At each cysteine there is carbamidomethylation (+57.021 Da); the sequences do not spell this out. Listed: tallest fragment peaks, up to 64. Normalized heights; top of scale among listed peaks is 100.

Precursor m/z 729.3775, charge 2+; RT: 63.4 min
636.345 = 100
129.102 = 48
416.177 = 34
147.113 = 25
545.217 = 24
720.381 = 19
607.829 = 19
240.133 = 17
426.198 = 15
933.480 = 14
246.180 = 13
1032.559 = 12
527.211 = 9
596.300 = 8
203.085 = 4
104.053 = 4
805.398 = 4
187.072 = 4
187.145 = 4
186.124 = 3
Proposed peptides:
1. ADPAAVKVSDEEVK 90%
Theoretical neutral mass: 1456.7409 Da | Matched intensity: 71% | Cleavages seen: 6 of 13 | Protein: Periplasmic chaperone PpiD (PP_2304, Q88KI6) | Organism: Pseudomonas putida | Precursor neutral mass: 1456.740 Da | Residues whose order the peaks leave open: A1-D2, P3-A5, V8-E12
Peak annotations: y1 at 147.11, y2 at 246.18, y7 at 805.40, y8 at 933.48, y9 at 1032.56, y12^2 at 636.35, b2 at 187.07, b5 at 426.20, y1-H2O at 129.10, p-H2O^2 at 720.38, int(PAA) at 240.13

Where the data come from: The sample analysed here came from Pseudomonas putida KT2440. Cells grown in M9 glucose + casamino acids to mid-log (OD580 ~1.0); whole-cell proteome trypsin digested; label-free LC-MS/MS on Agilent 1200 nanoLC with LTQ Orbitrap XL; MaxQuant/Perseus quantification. Recorded for this sample: strain: PaW85 (KT2440 isogenic); material: whole cells; genotype: truA deletion; medium: M9 glucose + casamino acids; time: mid-log phase. Proteins were proteolysed with trypsin. Spectra were acquired on LTQ Orbitrap XL.